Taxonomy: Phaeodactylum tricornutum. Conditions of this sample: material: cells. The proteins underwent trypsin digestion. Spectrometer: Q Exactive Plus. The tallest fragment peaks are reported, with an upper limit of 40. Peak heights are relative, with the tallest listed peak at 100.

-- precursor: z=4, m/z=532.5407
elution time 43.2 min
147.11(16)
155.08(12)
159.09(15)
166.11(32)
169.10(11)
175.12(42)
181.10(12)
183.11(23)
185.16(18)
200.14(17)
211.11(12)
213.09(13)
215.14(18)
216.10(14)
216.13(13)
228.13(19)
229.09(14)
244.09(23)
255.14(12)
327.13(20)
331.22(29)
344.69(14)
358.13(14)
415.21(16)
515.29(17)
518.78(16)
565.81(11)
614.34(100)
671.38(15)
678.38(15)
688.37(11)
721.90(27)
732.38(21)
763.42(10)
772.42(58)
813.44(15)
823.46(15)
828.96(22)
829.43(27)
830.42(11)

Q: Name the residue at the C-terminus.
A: That is arginine (R).

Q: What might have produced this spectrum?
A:
#1 LNNEITSKPTILDEIDRR, 99%

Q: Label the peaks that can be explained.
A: 166.11 = y2^2+ | 175.12 = y1 | 200.14 = a2 | 211.11 = b2-17 | 215.14 = internal IT | 216.10 = internal NE-28 | 216.13 = internal SK | 228.13 = b2 | 229.09 = internal NN | 244.09 = internal NE | 331.22 = y2 | 344.69 = y5^2+ | 358.13 = internal NNE | 515.29 = y8^2+ | 565.81 = y9^2+ | 614.34 = y10^2+ | 678.38 = y11^2+ | 688.37 = y5 | 721.90 = y12^2+ | 763.42 = y13-18^2+ | 772.42 = y13^2+ | 828.96 = y14^2+

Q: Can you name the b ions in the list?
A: b2.

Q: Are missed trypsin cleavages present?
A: 1, C-terminal to R17.